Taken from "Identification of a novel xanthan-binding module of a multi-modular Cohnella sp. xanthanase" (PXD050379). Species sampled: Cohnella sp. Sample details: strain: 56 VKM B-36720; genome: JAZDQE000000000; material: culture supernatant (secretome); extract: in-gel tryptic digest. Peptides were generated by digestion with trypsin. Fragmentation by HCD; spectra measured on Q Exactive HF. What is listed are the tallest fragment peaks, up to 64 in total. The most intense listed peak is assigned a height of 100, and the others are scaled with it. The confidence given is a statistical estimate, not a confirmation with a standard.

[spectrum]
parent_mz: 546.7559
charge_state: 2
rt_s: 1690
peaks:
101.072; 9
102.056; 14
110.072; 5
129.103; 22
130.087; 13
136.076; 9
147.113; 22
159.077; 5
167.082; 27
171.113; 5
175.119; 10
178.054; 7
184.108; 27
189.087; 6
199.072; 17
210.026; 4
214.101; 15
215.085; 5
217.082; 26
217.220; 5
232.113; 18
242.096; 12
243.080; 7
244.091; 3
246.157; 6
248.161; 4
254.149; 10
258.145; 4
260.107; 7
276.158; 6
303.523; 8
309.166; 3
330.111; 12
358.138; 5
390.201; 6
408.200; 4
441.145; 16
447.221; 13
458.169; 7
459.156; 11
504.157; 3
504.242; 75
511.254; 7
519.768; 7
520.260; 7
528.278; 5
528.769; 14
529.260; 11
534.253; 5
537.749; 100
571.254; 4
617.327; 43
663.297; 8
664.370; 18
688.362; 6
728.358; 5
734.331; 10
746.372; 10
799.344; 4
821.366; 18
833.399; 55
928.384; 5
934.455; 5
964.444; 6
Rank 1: QMSELGGNEK
ID confidence: near certain
Chemical formula: C43H73N13O18S
Theoretical neutral mass: 1091.4917 Da
Precursor error: +5.1 ppm
Intensity explained: 66%
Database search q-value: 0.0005
From protein: ATP-binding cassette domain-containing protein (KB449_04080, A0ABT6TBA8)
Protein positions: 152-161
Annotated peaks:
y1	147.113
y2	276.158
y3	390.201
y4	447.221
y5	504.242
y6	617.327
y6++	309.166
y7	746.372
y8	833.399
y9	964.444
b2	260.107
y1-H2O	129.103
y1-NH3	130.087
y2-H2O	258.145
y7-H2O	728.358
y8-H2O++	408.200
b2-H2O	242.096
b2-NH3	243.080
b3-NH3	330.111
b4-H2O	458.169
b4-NH3	459.156
b5-H2O	571.254
b8-H2O	799.344
b9-H2O	928.384
a1	101.072
a2	232.113
precursor-H2O++	537.749
int. LG	171.113
int. SE-CO	189.087
int. SE-H2O	199.072
int. SE	217.082
int. NE	244.091
int. GGNE	358.138
E immonium	102.056